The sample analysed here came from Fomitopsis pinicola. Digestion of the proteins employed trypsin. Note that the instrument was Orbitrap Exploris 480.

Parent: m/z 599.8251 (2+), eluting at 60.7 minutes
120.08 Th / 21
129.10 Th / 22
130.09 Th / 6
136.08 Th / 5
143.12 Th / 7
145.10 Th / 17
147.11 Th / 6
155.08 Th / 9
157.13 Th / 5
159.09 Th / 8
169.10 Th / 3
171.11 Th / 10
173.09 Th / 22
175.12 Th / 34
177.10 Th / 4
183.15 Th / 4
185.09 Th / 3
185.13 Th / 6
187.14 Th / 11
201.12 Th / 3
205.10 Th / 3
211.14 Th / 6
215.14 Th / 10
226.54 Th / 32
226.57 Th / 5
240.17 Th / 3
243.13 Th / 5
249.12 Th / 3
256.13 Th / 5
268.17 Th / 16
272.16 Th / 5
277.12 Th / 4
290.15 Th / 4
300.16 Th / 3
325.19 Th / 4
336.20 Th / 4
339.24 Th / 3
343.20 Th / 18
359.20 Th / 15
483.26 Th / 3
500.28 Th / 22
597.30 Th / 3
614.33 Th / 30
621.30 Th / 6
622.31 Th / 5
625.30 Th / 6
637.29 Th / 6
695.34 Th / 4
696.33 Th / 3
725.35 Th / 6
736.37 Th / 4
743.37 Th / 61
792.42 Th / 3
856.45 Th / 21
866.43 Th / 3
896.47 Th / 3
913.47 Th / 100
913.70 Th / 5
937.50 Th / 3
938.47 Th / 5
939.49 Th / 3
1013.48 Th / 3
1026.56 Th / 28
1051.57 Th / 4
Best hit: ATLGIENPLDR (99%)
Formula: C51H87N15O18; Monoisotopic mass: 1197.6354 Da; Precursor error: +0.2 ppm; Share of listed intensity explained: 66%; Bonds covered: 8 of 10; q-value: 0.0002; From protein: DUF1692-domain-containing protein (FOMPIDRAFT_1025000, S8F7A8); Measured neutral mass: 1197.636 Da
Assignments:
y1: 175.12
y2: 290.15
y4: 500.28
y5: 614.33
y6: 743.37
y7: 856.45
y8: 913.47
y9: 1026.56
b2: 173.09
b4: 343.20
y4-NH3: 483.26
y5-NH3: 597.30
y6-H2O: 725.35
b2-H2O: 155.08
b3-H2O: 268.17
b4-H2O: 325.19
a2: 145.10
internal LG-CO: 143.12
internal LG: 171.11
internal PL-CO: 183.15
internal TL-CO: 187.14
internal PL: 211.14
internal TL: 215.14
internal IE: 243.13
internal TLG: 272.16
internal GIE: 300.16